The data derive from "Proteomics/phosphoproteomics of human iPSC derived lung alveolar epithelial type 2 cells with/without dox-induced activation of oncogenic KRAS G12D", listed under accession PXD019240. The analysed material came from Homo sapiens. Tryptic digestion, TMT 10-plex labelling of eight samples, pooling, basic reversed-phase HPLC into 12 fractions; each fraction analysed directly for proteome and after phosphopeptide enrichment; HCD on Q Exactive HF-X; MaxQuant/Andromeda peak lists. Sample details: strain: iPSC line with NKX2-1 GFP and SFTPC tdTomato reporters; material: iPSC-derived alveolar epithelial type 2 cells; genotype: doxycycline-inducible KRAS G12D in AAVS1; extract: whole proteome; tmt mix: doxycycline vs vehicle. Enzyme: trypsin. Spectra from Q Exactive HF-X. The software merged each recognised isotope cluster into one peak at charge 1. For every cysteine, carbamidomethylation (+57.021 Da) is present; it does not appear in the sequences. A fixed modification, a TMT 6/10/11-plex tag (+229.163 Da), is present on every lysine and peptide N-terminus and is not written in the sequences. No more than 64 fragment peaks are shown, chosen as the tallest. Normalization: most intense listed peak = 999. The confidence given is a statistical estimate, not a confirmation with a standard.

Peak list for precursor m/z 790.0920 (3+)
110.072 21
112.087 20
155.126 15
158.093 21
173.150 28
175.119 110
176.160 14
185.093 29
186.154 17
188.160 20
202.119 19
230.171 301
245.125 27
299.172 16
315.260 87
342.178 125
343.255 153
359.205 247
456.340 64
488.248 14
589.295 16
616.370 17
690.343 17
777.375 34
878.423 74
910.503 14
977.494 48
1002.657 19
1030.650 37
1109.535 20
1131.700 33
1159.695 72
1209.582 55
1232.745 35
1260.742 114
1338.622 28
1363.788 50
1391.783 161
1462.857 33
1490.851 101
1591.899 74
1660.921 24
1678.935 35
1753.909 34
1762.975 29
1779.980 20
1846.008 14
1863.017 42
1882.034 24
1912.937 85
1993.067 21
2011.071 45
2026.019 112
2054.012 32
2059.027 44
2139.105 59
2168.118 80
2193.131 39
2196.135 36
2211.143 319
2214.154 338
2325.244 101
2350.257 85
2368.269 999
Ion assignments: 175.119 (y1 +R) | 359.205 (y3 +PS) | 488.248 (y4 +E) | 589.295 (y5 +T) | 690.343 (y6 +T) | 777.375 (y7 +S) | 878.423 (y8 +T) | 977.494 (y9 +V) | 1209.582 (y11 +TM) | 1338.622 (y12 +E) | 1912.937 (y15 +CGK) | 2026.019 (y16 +L) | 343.255 (b1 +L) | 456.340 (b2 +L) | 616.370 (b3 +C) | 1030.650 (b5 +GK) | 1159.695 (b6 +E) | 1260.742 (b7 +T) | 1391.783 (b8 +M) | 1490.851 (b9 +V) | 1591.899 (b10 +T) | 1678.935 (b11 +S) | 1779.980 (b12 +T) | 158.093 (y1-NH3) | 245.125 (y2-NH3) | 342.178 (y3-NH3) | 1660.921 (b11-H2O) | 1863.017 (b13-H2O) | 315.260 (a1) | 1002.657 (a5) | 1131.700 (a6) | 1232.745 (a7) | 1363.788 (a8) | 1462.857 (a9) | 2368.269 (precursor) | 185.093 (int(PS)) | 112.087 (immonium R-NH3) | 230.171 (cleaved tag)
Leading candidate: LLCGKETMVTSTTEPSR (confidence 0.99)
Mods: only the fixed ones
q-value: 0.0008
Protein match: Glucosidase 2 subunit beta (PRKCSH, P14314)
Organism: Homo sapiens
Observed mass: 2367.254 Da
Order not shown by the fragments: G4-K5, P15-S16